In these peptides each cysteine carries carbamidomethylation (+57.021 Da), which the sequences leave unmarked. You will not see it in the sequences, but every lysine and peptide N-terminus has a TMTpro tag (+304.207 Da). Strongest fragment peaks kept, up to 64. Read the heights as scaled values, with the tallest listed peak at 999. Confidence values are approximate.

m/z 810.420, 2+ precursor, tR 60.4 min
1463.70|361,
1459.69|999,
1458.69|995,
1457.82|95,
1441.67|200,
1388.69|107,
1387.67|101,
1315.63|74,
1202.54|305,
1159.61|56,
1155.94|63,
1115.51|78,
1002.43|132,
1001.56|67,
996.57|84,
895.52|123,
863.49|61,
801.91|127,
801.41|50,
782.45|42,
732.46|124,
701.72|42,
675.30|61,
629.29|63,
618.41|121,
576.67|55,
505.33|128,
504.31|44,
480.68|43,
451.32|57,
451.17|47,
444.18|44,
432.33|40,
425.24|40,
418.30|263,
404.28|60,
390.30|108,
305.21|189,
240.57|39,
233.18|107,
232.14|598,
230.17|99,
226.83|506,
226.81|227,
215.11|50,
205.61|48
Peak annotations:
232.14 y2
1002.43 y8
1115.51 y9
1202.54 y10
418.30 b1
505.33 b2
618.41 b3
732.46 b4
895.52 b5
996.57 b6
1388.69 b9
215.11 y2-NH3
444.18 y4-NH3
390.30 a1
801.41 parent-H2O(2+)
801.91 parent-NH3(2+)
305.21 cleaved tag
Top hit: LSINYTYNDGR [weak]; or LSLNYTYNDGR [weak]
Mass alone cannot separate the I and L versions.

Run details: Cleaved with trypsin. MS/MS acquired on Orbitrap Fusion Lumos.